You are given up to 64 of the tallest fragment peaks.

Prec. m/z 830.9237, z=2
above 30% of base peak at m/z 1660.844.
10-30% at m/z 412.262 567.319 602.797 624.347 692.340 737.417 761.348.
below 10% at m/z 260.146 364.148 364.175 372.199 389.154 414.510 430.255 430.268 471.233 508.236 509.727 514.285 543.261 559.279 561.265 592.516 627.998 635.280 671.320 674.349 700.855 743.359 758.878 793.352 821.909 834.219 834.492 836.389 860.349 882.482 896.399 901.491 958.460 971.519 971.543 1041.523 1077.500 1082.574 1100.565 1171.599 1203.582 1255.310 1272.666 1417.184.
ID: MKETAEAYLGHPVSK
Match confidence: firm
Modified residues: none | Chemical formula: C73H117N19O23S | Bond coverage: 10 of 14 | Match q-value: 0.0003 | Protein: Uncharacterized protein (CHLRE_09g393200v5, A0A2K3DDD4) | Protein positions: 161-175 | Taxon: Chlamydomonas reinhardtii | Neutral mass: 1659.833 Da | Order not fixed by the main ion series: M1-K2, P12-K15
Peaks accounted for:
  260.15 b2
  364.15 int EAY
  412.26 y4-H2O
  430.27 y4
  471.23 int YLGH
  543.26 b5-H2O
  561.27 b5
  567.32 y5
  624.35 y6
  692.34 y13-H2O²⁺
  737.42 y7
  761.35 b7
  821.91 precursor-H2O²⁺
  882.48 y8-H2O
  971.52 y9
  1077.50 b10-NH3
  1082.57 y10-H2O
  1100.57 y10
  1171.60 y11
  1272.67 y12

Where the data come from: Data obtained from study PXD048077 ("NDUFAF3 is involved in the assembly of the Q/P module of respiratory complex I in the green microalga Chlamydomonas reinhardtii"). Origin (species): Chlamydomonas reinhardtii. Sample details: material: purified mitochondria; extract: immunoprecipitation eluate. Digested with trypsin. The data come from Q Exactive.